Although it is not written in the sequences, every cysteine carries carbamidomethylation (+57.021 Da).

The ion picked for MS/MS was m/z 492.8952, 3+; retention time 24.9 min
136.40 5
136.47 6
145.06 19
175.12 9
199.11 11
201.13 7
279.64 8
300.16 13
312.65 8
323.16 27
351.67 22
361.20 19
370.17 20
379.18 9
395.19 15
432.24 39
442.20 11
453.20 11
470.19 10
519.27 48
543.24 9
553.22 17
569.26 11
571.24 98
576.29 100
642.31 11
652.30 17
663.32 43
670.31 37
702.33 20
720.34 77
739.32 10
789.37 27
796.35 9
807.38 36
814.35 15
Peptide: TPEGGEVSGSGSAWR (0.99)
Modifications: none
Calculated monoisotopic mass: 1475.6641 Da
Error: -0.2 ppm
Share of listed intensity explained: 90%
Backbone bonds with an ion: 11 of 14
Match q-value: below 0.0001
Measured neutral mass: 1475.664 Da
Specificity: one end was not made by the enzyme
Residues the ladder does not order: T1-P2, E3-G5
Interpreted peaks:
136.40 5 ?
136.47 6 ?
145.06 19 internal-SG
175.12 9 y1
199.11 11 b2
201.13 7 ?
279.64 8 y5-H2O++
300.16 13 a3
312.65 8 ?
323.16 27 y6-H2O++
351.67 22 y7-H2O++
361.20 19 y2
370.17 20 ?
379.18 9 ?
395.19 15 y8-H2O++
432.24 39 y3
442.20 11 b5
453.20 11 ?
470.19 10 internal-PEGGE
519.27 48 y4
543.24 9 ?
553.22 17 b6-H2O
569.26 11 internal-PEGGEV
571.24 98 b6
576.29 100 y5
642.31 11 a7
652.30 17 b7-H2O
663.32 43 y6
670.31 37 b7
702.33 20 y7-H2O
720.34 77 y7
739.32 10 b8-H2O
789.37 27 y8-H2O
796.35 9 b9-H2O
807.38 36 y8
814.35 15 ?

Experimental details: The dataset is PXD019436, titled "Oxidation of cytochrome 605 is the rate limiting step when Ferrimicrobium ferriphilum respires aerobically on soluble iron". Taxon: Ferrimicrobium acidiphilum DSM 19497. The sample: strain: DSM 19497; material: cells. Digestion: trypsin. Acquisition: HCD on Orbitrap Fusion.